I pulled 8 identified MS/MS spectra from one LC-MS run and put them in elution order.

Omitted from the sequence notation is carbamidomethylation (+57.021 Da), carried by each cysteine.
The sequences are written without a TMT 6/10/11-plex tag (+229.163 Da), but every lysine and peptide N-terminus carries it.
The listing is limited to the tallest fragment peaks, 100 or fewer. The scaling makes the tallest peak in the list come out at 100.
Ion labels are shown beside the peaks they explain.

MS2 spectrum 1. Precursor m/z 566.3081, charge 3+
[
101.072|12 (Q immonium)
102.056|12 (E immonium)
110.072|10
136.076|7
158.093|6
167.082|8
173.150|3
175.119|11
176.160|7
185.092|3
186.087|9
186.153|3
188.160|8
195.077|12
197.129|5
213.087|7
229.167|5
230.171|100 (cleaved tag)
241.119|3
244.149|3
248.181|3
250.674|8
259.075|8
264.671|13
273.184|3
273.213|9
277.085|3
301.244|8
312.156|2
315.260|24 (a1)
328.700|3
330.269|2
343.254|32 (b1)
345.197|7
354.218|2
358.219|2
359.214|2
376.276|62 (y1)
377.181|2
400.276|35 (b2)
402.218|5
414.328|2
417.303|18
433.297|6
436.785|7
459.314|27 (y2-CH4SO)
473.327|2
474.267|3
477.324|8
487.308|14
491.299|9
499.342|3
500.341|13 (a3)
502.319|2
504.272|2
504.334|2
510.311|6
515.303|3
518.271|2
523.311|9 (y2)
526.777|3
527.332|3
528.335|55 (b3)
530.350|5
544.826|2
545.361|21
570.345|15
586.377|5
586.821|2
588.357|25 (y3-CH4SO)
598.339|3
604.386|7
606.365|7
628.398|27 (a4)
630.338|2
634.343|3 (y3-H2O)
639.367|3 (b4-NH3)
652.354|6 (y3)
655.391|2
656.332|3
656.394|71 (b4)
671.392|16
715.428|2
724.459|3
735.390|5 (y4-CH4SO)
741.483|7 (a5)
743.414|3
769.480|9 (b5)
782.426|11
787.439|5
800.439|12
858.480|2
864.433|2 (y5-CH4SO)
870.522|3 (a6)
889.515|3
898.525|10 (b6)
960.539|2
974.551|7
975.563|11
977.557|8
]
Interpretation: IGQQIEM[Oxidation]EM[Oxidation]K
Match confidence: 99%
Close rivals: nothing close
Protein match: Titin (Ttn, A2ASS6) | Location: 3450-3459 | Order not shown by the fragments: none

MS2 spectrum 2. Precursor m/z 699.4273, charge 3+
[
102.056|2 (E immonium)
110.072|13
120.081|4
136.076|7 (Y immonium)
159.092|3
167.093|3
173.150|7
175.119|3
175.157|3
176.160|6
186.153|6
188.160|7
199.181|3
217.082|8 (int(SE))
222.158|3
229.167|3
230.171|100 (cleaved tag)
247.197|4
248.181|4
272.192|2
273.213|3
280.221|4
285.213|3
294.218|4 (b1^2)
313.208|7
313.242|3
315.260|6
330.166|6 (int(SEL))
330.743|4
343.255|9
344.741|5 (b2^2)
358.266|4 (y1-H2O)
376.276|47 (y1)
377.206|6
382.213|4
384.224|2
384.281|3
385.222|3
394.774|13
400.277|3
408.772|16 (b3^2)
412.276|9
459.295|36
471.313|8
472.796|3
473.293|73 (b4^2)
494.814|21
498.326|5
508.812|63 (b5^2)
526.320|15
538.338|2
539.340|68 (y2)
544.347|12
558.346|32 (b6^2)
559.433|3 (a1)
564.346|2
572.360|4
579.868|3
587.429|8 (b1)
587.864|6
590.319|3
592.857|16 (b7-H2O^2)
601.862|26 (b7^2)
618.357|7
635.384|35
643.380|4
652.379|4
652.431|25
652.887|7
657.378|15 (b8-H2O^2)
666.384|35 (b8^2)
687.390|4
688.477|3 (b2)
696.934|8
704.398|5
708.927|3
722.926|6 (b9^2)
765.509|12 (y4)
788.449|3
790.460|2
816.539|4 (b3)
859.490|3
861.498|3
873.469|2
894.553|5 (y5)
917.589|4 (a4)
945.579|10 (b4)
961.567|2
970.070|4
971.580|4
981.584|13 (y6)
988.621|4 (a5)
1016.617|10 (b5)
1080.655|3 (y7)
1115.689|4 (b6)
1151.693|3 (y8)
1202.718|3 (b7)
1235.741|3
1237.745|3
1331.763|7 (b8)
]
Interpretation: KTQEAVSELIYK
Match confidence: 99%
Close rivals: nothing close
Protein match: Nebulin (Neb, A0A571BF58) | Location: 5770-5781 | Order not shown by the fragments: none

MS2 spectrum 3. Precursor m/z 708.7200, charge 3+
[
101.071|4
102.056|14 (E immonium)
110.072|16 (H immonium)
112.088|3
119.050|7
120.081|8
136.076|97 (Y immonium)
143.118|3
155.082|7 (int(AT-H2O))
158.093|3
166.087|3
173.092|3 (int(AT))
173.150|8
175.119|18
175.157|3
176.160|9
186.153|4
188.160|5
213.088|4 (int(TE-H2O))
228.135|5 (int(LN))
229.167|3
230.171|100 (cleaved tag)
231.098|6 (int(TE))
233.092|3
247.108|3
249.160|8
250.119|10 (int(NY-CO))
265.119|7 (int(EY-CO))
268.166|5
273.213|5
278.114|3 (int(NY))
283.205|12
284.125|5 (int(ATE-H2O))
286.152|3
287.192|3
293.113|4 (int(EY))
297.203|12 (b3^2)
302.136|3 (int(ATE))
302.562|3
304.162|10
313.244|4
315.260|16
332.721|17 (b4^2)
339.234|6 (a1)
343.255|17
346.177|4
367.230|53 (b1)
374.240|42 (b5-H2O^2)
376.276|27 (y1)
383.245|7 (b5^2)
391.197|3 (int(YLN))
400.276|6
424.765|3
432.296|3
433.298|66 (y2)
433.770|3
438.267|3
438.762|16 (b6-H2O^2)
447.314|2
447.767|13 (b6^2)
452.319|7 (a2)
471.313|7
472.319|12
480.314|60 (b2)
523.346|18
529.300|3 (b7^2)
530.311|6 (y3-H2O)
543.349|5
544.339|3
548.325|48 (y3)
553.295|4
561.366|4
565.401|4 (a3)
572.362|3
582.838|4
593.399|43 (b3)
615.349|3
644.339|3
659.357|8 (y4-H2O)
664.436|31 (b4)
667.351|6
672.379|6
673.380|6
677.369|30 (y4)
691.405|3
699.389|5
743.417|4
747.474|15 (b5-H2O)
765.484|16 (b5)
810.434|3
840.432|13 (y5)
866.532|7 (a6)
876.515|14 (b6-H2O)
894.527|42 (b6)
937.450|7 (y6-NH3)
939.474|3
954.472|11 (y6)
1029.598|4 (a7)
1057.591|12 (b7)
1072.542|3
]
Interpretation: HIIATEYLNYEDGK
Match confidence: 99%
Close rivals: nothing close
Protein match: Methionine--tRNA ligase, cytoplasmic (Mars1, Q68FL6) | Location: 582-595 | Order not shown by the fragments: none
Apparently also in the isolation window: HADSVAELGEQIDNLQR/3 at m/z 708.70, with 175.119 (y1); 438.267 (b2); 553.295 (b3); 810.434 (b6); 939.474 (b7); 1072.542 (y9)

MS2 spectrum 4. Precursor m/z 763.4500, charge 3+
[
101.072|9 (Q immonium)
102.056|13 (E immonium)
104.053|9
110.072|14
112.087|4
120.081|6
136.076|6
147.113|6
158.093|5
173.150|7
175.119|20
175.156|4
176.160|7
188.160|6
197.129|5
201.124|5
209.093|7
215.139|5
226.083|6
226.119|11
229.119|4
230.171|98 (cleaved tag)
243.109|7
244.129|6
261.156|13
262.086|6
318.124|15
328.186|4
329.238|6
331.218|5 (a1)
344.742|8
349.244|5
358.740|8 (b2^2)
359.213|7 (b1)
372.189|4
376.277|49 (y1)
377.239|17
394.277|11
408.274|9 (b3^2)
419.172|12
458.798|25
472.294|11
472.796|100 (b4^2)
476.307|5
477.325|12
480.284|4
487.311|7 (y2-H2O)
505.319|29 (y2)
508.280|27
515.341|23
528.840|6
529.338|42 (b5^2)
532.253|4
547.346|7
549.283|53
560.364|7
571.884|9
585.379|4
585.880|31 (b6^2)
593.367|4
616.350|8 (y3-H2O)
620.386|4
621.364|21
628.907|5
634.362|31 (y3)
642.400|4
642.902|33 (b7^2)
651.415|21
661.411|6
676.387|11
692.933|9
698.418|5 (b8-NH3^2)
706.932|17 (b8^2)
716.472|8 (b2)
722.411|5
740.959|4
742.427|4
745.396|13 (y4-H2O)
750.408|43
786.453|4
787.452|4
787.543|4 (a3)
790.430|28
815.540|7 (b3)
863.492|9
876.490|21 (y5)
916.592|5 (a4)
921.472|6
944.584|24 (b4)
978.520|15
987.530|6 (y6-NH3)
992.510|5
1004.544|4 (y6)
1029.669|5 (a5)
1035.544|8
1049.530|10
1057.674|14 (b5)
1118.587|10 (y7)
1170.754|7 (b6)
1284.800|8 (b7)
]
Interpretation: EKVELLNQLEEEK
Match confidence: 99%
Close rivals: nothing close
Protein match: CAP-Gly domain-containing linker protein 1 (Clip1, Q922J3) | Location: 422-434 | Order not shown by the fragments: L9-E10

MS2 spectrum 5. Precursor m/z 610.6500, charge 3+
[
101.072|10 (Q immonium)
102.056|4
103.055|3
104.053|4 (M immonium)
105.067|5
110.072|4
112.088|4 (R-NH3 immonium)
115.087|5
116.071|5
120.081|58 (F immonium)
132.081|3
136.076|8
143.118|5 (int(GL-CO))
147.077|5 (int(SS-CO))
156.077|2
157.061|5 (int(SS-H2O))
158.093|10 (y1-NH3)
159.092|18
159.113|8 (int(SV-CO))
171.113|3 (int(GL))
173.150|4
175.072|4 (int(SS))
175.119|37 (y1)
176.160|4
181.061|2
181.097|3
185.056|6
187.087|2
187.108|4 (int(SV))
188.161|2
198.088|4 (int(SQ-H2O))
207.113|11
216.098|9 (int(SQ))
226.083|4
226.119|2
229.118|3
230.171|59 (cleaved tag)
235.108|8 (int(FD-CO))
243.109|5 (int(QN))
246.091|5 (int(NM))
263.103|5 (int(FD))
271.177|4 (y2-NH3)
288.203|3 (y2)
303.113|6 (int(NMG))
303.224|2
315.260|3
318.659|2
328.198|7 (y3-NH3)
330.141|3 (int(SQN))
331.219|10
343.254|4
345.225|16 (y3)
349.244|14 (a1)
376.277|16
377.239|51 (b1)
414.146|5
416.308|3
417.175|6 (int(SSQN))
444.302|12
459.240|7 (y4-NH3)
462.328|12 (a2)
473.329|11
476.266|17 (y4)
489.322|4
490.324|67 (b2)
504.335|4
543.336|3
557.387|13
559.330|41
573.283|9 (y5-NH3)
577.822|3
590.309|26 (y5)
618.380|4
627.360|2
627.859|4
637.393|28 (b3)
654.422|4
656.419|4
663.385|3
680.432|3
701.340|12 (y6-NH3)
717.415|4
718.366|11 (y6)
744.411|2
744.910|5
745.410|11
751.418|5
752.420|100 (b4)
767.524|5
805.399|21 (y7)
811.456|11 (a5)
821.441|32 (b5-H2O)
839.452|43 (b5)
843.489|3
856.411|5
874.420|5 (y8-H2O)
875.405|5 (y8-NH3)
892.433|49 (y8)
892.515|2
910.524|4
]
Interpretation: FLFDSVSSQNMGLR
Match confidence: 90%
Close rivals: nothing close
Protein match: Importin-5 (Ipo5, Q8BKC5) | Location: 135-148 | Order not shown by the fragments: none

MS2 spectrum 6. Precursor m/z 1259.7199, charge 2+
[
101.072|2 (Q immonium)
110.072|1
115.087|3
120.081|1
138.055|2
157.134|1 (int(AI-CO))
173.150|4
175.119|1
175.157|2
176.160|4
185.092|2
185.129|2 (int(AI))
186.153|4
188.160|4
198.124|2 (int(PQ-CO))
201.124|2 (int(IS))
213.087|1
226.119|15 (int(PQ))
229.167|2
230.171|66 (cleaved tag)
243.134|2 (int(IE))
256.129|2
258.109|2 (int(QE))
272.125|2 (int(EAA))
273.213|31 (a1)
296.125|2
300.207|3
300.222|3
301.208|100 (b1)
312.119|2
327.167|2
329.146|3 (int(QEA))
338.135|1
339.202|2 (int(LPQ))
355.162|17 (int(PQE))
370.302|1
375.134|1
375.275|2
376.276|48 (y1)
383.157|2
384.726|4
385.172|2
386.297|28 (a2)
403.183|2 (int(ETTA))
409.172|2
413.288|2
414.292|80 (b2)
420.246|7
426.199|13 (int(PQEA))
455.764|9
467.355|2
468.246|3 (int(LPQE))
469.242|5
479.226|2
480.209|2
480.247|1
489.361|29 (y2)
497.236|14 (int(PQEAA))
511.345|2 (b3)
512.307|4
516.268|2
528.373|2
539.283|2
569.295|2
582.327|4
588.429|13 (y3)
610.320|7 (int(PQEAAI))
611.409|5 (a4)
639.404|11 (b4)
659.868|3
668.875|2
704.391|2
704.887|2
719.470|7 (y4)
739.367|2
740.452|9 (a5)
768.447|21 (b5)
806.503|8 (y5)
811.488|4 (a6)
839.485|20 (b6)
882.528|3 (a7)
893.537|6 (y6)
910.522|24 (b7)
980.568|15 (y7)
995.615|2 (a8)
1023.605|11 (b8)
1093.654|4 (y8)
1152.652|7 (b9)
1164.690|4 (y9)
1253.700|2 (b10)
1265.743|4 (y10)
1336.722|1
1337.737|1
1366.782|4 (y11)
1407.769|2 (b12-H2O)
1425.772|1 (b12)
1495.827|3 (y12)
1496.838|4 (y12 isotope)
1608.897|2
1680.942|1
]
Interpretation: ALPQEAAIETTAISSSMVIK
Match confidence: 99%
Close rivals: nothing close
Protein match: Titin (Ttn, A2ASS6) | Location: 18353-18372 | Order not shown by the fragments: none

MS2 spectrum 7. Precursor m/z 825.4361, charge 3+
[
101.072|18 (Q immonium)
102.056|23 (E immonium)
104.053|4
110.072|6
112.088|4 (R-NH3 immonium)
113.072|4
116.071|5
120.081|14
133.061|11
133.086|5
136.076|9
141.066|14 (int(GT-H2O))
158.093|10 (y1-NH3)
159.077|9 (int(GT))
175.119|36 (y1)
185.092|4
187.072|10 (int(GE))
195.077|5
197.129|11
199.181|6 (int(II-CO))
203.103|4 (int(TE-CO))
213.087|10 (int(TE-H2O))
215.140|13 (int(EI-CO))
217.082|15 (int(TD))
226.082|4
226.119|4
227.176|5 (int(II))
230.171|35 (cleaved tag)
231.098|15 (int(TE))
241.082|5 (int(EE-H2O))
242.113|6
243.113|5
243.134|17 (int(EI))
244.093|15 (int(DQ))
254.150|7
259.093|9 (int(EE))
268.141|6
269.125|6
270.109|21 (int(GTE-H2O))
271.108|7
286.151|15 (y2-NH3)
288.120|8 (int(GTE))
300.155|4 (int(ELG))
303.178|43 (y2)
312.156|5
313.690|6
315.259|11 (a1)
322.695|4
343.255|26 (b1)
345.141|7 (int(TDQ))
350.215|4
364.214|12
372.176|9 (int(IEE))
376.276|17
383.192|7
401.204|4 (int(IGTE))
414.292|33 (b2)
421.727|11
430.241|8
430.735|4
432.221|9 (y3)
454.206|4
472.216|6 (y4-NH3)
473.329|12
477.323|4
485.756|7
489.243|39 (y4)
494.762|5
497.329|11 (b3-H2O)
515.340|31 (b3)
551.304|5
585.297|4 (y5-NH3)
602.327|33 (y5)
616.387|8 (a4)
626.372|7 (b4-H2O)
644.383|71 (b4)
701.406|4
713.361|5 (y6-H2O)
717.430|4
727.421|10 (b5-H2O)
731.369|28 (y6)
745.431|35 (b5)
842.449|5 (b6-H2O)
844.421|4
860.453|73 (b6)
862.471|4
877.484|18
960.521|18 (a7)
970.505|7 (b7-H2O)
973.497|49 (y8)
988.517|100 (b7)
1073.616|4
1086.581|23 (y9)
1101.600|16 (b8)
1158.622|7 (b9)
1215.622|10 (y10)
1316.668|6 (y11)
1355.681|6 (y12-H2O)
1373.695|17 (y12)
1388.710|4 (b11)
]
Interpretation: IATETDQIGTEIIEELGEQR
Match confidence: 99%
Close rivals: nothing close
Protein match: Vesicle transport through interaction with t-SNAREs homolog 1B (Vti1b, O88384) | Location: 152-171 | Order not shown by the fragments: I13-E14

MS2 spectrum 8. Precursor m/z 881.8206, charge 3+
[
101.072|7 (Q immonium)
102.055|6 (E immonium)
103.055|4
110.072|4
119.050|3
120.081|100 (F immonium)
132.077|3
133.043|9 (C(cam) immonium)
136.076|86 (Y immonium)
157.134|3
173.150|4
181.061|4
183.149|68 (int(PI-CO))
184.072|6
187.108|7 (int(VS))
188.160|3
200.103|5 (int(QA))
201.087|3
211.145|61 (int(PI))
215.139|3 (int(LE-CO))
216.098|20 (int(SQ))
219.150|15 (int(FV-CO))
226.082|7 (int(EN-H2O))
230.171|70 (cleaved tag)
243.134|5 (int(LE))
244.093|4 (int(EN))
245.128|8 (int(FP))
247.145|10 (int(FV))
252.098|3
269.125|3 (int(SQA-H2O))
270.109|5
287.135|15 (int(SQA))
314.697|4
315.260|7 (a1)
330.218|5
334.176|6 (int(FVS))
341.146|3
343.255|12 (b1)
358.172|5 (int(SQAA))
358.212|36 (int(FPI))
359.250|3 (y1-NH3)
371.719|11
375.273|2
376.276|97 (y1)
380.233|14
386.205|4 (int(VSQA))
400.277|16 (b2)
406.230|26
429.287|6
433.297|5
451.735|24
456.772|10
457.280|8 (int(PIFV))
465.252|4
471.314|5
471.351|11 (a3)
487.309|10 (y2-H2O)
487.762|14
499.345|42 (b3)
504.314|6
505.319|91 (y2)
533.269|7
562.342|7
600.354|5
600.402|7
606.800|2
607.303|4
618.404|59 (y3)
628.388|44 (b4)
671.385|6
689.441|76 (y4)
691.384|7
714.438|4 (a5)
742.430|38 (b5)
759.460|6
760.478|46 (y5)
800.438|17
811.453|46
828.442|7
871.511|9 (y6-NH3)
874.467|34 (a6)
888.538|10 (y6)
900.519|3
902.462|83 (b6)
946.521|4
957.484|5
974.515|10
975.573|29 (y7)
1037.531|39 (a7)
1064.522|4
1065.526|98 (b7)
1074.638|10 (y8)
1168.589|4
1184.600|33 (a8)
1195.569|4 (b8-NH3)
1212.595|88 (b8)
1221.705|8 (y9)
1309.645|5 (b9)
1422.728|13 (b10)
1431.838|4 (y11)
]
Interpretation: LGVENCYFPIFVSQAALEK
Match confidence: 99%
Close rivals: nothing close
Protein match: Bifunctional glutamate/proline--tRNA ligase (Eprs1, Q8CGC7) | Location: 1071-1089 | Order not shown by the fragments: none

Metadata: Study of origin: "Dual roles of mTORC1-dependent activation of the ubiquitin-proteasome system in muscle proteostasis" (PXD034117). Sample from Mus musculus. The sample: material: skeletal muscle. Proteins were cut into peptides with trypsin. Instrument of acquisition: Q Exactive HF.